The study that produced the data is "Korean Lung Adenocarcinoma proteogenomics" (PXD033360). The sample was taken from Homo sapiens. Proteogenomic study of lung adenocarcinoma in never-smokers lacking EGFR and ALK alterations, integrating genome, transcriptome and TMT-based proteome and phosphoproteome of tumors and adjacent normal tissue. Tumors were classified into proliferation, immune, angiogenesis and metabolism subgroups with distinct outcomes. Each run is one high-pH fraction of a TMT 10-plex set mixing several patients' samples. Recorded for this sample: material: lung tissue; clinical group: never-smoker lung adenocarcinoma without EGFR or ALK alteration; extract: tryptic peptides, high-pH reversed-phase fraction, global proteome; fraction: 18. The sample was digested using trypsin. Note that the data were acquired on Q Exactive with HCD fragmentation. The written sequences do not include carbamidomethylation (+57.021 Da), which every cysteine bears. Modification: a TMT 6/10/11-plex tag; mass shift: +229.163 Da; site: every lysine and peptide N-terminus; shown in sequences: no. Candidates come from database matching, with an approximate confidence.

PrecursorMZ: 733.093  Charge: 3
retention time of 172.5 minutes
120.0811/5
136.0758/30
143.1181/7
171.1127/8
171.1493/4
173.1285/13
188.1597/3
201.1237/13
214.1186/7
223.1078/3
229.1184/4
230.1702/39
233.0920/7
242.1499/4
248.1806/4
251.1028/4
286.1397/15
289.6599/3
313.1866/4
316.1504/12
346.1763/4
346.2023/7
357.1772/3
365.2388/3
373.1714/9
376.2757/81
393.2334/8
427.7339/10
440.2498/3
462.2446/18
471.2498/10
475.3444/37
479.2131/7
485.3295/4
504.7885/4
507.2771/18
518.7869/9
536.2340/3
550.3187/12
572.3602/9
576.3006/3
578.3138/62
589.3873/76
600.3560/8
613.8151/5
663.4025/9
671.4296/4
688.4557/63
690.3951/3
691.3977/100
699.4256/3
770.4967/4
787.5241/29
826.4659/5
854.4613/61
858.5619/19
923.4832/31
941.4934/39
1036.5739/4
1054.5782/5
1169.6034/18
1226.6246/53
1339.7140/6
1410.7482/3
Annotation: 376.2757 -> y1+ +K, 475.3444 -> y2+ +V, 589.3873 -> y3+ +N, 688.4557 -> y4+ +V, 787.5241 -> y5+ +V, 858.5619 -> y6+ +A, 393.2334 -> b1+ +Y, 507.2771 -> b2+ +N, 578.3138 -> b3+ +A, 691.3977 -> b4+ +L, 854.4613 -> b5+ +Y, 941.4934 -> b6+ +S, 1054.5782 -> b7+ +L, 1169.6034 -> b8+ +D, 1226.6246 -> b9+ +G, 1339.7140 -> b10+ +L, 1410.7482 -> b11+ +A, 671.4296 -> y4-NH3+, 770.4967 -> y5-NH3+, 663.4025 -> y11-H2O++, 923.4832 -> b6-H2O+, 1036.5739 -> b7-H2O+, 365.2388 -> a1+, 550.3187 -> a3+, 826.4659 -> a5+, 143.1181 -> int. GL-CO, 171.1127 -> int. GL, 173.1285 -> int. SL-CO, 201.1237 -> int. SL, 214.1186 -> int. VN, 223.1078 -> int. YS-CO, 229.1184 -> int. LD, 233.0920 -> int. YS-H2O, 242.1499 -> int. GLA, 251.1028 -> int. YS, 286.1397 -> int. LDG, 313.1866 -> int. VVN, 316.1504 -> int. SLD, 357.1772 -> int. DGLA, 373.1714 -> int. SLDG, 479.2131 -> int. YSLD, 136.0758 -> imm(Y), 230.1702 -> intact tag
Sequence: YNALYSLDGLAVVNVK
Conf.: high
Modifications: only the fixed ones; Formula: C96[13C]8H167N21[15N]2O28; Theoretical neutral mass: 2196.2560 Da; Share of listed intensity explained: 88%; Bond coverage: 15 of 15; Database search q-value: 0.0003; Source protein: Exocyst complex component 8 (EXOC8, Q8IYI6); Organism: Homo sapiens; Measured neutral mass: 2196.257 Da; Stretches of unproven order: none